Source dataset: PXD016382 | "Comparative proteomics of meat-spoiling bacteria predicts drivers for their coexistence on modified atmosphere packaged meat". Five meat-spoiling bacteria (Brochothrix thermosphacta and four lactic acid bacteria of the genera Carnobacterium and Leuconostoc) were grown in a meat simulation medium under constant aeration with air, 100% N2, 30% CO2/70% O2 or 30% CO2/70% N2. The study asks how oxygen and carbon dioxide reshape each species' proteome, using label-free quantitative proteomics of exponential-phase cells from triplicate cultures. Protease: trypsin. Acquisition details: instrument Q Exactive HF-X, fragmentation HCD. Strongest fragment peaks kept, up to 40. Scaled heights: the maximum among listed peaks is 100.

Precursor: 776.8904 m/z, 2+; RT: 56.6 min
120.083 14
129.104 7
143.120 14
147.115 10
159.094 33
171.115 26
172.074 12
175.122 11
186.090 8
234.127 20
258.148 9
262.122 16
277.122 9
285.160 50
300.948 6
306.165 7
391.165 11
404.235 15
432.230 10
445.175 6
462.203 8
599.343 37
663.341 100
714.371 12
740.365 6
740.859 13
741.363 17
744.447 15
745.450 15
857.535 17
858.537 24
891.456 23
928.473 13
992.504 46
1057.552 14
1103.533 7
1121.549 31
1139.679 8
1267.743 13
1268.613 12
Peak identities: y1 at 175.12 | y2 at 306.17 | y5 at 663.34 | y7 at 891.46 | y8 at 992.50 | y9 at 1121.55 | y10 at 1268.61 | b2 at 171.12 | b3 at 285.16 | b4 at 432.23 | y5-CH4SO at 599.34 | y6-CH4SO at 714.37 | y9-CH4SO at 1057.55 | y9-H2O at 1103.53 | a2 at 143.12 | a4 at 404.24 | int. AN at 186.09 | int. NF-CO at 234.13 | int. NF at 262.12 | int. FE at 277.12 | int. NFE at 391.17 | int. ANFE at 462.20 | imm. F at 120.08
Peptide candidates:
1) VANFETLDPLM[Oxidation]MR 90%
2) VANFETLDPLMM[Oxidation]R 5%
These differ only in where the modification sits.
Formula: C67H109N17O21S2
Precursor mass error: +15.3 ppm
Matched intensity: 69%
Cleavages seen: 8 of 12
Order not shown by the fragments: V1-A2, L7-D8, P9-M11